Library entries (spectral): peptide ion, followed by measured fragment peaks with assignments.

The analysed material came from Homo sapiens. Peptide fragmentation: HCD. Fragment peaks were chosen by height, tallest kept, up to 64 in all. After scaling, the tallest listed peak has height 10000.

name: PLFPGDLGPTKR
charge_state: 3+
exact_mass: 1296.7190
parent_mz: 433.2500
msms:
- [470.768, 10000, "y9++"]
- [183.151, 5786, "a2"]
- [558.341, 5176, "y5"]
- [211.146, 4365, "b2"]
- [544.303, 3560, "y10++"]
- [501.318, 3481, "y4"]
- [270.111, 2703, "int. PGD"]
- [175.120, 2394, "y1"]
- [843.472, 2390, "y8"]
- [627.318, 2191, "b6"]
- [120.082, 2006, "F immonium"]
- [671.426, 1987, "y6"]
- [251.164, 1787, "y4++"]
- [279.674, 1720, "y5++"]
- [358.215, 1658, "b3"]
- [210.952, 1567]
- [462.233, 1544]
- [336.216, 1525, "y6++"]
- [208.955, 1437]
- [940.527, 1376, "y9"]
- [593.768, 1310]
- [426.770, 1185]
- [110.072, 1100]
- [575.321, 1042]
- [417.181, 1013, "int. FPGD"]
- [303.180, 934]
- [233.167, 865]
- [185.167, 797]
- [217.136, 730, "int. FP-CO"]
- [129.103, 729]
- [232.142, 727]
- [585.255, 703]
- [786.454, 702, "y7"]
- [304.648, 659]
- [484.289, 648, "y4-NH3"]
- [422.243, 626, "y8++"]
- [355.203, 619]
- [362.030, 600]
- [361.186, 596]
- [363.028, 593]
- [404.264, 583, "y3"]
- [383.196, 534, "int. PGDL"]
- [320.921, 533]
- [688.407, 532]
- [584.760, 507]
- [322.919, 482]
- [535.301, 481, "y10-H2O++"]
- [541.324, 479]
- [585.855, 463]
- [608.293, 455]
- [147.114, 438]
- [540.829, 421]
- [245.130, 412, "int. FP"]
- [538.352, 396]
- [479.247, 393]
- [478.257, 392]
- [155.083, 390, "int. PG"]
- [439.201, 376]
- [529.720, 372]
- [288.205, 346]
- [361.029, 340]
- [544.230, 325]
- [477.757, 322]
- [347.194, 320]
Est. probability: 99%

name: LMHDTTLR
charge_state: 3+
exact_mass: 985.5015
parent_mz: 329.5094
msms:
- [605.328, 10000, "y5"]
- [371.698, 8486, "y6++"]
- [269.108, 6157, "int. MH"]
- [437.218, 4678, "y7++"]
- [490.301, 3743, "y4"]
- [288.204, 2917, "y2"]
- [742.387, 2615, "y6"]
- [175.120, 2542, "y1"]
- [389.252, 2510, "y3"]
- [110.072, 2500, "H immonium"]
- [284.011, 2012]
- [252.081, 1873]
- [253.095, 1497, "int. HD"]
- [384.135, 1488, "int. MHD"]
- [362.692, 1464, "y6-H2O++"]
- [166.062, 1393]
- [241.113, 1243, "int. MH-CO"]
- [587.318, 1185, "y5-H2O"]
- [419.699, 1166]
- [169.134, 870]
- [428.213, 799, "y7-H2O++"]
- [174.993, 695]
- [196.091, 624]
- [382.191, 490, "b3"]
- [588.314, 489]
- [158.093, 477, "y1-NH3"]
- [271.177, 447, "y2-NH3"]
- [142.123, 434]
- [217.138, 406, "a2"]
- [249.114, 386, "b4++"]
- [446.273, 366]
- [497.221, 348, "b4"]
- [561.300, 339]
- [376.689, 330]
- [472.289, 322, "y4-H2O"]
- [221.104, 318]
- [300.120, 302]
- [404.705, 300]
- [485.182, 297, "int. MHDT"]
- [313.026, 297]
- [176.990, 296]
- [148.088, 292]
- [271.105, 284]
- [215.139, 273, "int. TL"]
- [187.145, 266, "int. TL-CO"]
- [366.125, 258]
- [193.109, 243]
- [569.305, 236]
- [213.994, 225]
- [724.372, 212, "y6-H2O"]
- [256.005, 205]
- [353.687, 199]
- [419.207, 198]
- [467.172, 197]
- [349.685, 193]
- [177.114, 183]
- [401.162, 182]
- [285.641, 181]
- [181.110, 178]
- [410.694, 173]
- [457.189, 171]
- [336.132, 170]
- [138.067, 165]
- [284.995, 165]
Est. probability: 99%

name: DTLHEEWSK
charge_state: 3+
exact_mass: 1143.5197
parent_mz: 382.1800
msms:
- [408.189, 10000, "y6++"]
- [110.072, 6079, "H immonium"]
- [144.066, 4729]
- [464.731, 4475, "y7++"]
- [129.102, 4348, "y1-H2O"]
- [678.308, 4065, "y5"]
- [385.256, 3787]
- [234.145, 3687, "y2"]
- [147.113, 3047, "y1"]
- [189.088, 2981, "a2"]
- [159.092, 2957, "W immonium"]
- [251.150, 2913, "int. LH"]
- [420.227, 2424, "y3"]
- [175.120, 2107]
- [130.066, 1423]
- [130.087, 1367, "y1-NH3"]
- [187.145, 1294, "int. TL-CO"]
- [815.378, 972, "y6"]
- [370.500, 956]
- [742.469, 948]
- [120.081, 851]
- [234.124, 848]
- [197.128, 831, "int. TL-H2O"]
- [390.177, 828]
- [592.271, 812]
- [254.149, 801]
- [660.299, 796, "y5-H2O"]
- [217.082, 745, "b2"]
- [126.055, 695]
- [655.085, 662]
- [618.791, 653]
- [396.155, 627, "int. HEE"]
- [659.255, 597]
- [215.139, 548, "int. TL"]
- [166.061, 518]
- [211.830, 505]
- [202.105, 488, "y3-NH3++"]
- [130.651, 472]
- [173.129, 437]
- [171.076, 432]
- [144.754, 405]
- [138.055, 381]
- [164.066, 375]
- [110.078, 338]
Est. probability: 99%